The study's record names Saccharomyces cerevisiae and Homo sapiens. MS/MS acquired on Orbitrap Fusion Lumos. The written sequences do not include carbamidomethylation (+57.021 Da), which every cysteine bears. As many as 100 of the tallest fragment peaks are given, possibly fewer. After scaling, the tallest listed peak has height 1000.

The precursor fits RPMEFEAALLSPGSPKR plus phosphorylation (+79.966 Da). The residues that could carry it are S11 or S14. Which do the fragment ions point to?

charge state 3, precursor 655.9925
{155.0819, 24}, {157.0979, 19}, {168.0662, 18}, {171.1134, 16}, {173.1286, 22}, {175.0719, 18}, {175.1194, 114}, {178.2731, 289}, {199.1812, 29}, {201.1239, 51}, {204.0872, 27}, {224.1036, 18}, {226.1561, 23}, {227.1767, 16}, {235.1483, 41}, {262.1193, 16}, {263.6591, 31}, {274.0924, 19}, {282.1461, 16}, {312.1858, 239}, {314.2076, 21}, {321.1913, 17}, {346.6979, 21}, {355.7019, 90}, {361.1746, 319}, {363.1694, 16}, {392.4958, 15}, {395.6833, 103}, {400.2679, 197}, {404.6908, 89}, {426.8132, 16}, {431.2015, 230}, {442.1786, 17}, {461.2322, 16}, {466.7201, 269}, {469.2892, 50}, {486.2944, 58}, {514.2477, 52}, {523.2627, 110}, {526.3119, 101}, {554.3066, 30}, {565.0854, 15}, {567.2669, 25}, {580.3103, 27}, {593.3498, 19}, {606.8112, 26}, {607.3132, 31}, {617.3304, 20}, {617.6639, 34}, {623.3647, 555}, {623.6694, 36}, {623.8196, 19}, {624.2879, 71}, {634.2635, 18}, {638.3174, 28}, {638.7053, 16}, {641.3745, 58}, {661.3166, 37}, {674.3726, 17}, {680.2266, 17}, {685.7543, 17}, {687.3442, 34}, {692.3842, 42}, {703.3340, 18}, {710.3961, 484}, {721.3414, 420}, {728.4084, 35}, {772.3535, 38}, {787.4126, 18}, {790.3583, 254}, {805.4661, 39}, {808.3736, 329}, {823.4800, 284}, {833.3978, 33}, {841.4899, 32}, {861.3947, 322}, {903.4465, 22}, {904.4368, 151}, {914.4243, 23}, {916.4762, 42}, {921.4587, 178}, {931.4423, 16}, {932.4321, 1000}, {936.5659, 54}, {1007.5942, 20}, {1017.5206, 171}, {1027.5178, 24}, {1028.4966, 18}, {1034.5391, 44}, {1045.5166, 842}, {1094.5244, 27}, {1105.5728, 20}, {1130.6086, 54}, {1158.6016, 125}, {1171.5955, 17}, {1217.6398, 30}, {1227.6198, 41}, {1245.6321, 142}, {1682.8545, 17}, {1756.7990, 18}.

The position is S14, as in RPMEFEAALLSPGS[Phospho]PKR. y6++ at 361.1746, y6 at 721.3414 and b11 at 1245.6321 will fit S14 but will not fit S11.

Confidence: 0.99
Assigned peaks:
ion	m/z
int PG	155.08
int LS-CO	173.13
y1	175.12
int LL-CO	199.18
int LS	201.12
int PK	226.16
int LL	227.18
y4-H3PO4++	235.15
y5-H3PO4++	263.66
y6-H3PO4++	312.19
int LLS	314.21
y7-H3PO4++	355.70
y6++	361.17
b6++	395.68
y3	400.27
y7++	404.69
b7++	431.20
y8++	461.23
b8++	466.72
y4-H3PO4	469.29
b4	514.25
b9++	523.26
y5-H3PO4	526.31
y4	567.27
y6-H3PO4	623.36
y5	624.29
int PMEFE	634.26
b5	661.32
y6-H2O	703.33
y7-H3PO4	710.40
y6	721.34
b6-H2O	772.35
b6	790.36
y7	808.37
y8-H3PO4	823.48
a7	833.40
b7	861.39
y8-H2O	903.45
y8-NH3	904.44
b8-H2O	914.42
y8	921.46
b8	932.43
y9-H3PO4	936.57
y10-H3PO4	1007.59
y9-NH3	1017.52
b9-NH3	1028.50
y9	1034.54
b9	1045.52
y10	1105.57
a10	1130.61
b10	1158.60
a11	1217.64
b11-H2O	1227.62
b11	1245.63